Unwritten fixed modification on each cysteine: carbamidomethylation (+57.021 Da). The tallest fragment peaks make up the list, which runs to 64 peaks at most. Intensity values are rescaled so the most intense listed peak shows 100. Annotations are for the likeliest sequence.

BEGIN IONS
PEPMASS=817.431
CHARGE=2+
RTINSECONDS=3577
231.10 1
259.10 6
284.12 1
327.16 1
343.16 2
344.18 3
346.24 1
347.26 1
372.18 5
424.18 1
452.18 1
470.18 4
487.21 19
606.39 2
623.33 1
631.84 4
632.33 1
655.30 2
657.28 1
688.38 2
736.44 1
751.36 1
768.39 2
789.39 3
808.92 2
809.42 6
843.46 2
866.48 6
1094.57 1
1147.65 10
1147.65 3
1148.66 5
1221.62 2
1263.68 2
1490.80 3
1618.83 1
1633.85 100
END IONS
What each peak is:
231.10 a3
259.10 b3
284.12 internal DPA
343.16 internal NID
346.24 y3
372.18 b4
470.18 b5-NH3
487.21 b5
606.39 y5
623.33 y11-NH3++
631.84 y11++
655.30 b7
688.38 y12++
751.36 b8-NH3
768.39 b8
808.92 precursor-NH3++
866.48 y7
1147.65 y10
1633.85 precursor
Candidates, best first:
- SGNIDPAIMEFIAKK (99%)
Monoisotopic mass: 1632.8545 Da; Cleavages seen: 7 of 14; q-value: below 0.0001

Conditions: Cleaved with trypsin.